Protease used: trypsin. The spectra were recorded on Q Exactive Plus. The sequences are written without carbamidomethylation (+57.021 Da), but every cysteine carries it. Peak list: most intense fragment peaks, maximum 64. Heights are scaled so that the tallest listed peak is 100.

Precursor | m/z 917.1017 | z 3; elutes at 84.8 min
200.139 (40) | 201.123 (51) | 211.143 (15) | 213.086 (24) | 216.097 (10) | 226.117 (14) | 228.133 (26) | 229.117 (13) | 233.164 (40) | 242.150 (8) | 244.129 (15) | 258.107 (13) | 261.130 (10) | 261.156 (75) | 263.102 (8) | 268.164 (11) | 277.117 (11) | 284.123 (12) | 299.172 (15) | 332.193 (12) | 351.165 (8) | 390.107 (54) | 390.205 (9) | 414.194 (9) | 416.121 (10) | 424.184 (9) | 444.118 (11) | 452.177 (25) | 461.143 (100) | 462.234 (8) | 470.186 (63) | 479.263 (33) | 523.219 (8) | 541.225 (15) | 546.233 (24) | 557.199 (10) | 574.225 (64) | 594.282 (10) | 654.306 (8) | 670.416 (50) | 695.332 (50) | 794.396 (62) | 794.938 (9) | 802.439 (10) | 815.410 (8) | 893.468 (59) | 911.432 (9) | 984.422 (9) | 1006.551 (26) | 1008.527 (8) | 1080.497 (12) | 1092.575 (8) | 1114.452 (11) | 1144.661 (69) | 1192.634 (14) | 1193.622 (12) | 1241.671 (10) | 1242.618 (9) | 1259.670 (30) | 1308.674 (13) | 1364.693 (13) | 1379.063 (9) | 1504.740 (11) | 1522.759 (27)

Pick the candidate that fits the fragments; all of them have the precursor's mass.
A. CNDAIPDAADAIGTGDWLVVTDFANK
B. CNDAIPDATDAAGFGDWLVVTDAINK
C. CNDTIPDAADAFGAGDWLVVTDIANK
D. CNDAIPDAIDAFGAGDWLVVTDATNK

Option A. Matched ions (b and y): 15 for A, 4 for B, 3 for C and 4 for D.

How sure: 99%
Fragment ions:
261.16  y2
332.19  y3
479.26  y4
594.28  y5
695.33  y6
794.40  y7
893.47  y8
1006.55  y9
1192.63  y10
1364.69  y12
1522.76  y14
390.11  b3
461.14  b4
574.23  b5
1114.45  b11
244.13  y2-NH3
462.23  y4-NH3
1504.74  y14-H2O
444.12  b4-NH3
557.20  b5-NH3
546.23  a5
911.43  precursor-NH3+++
201.12  internal VT
211.14  internal IP
213.09  internal PD
216.10  internal GTG
242.15  internal AIG
258.11  internal DAA
263.10  internal DF
284.12  internal PDA
414.19  internal NDAI
470.19  internal PDAAD
541.23  internal PDAADA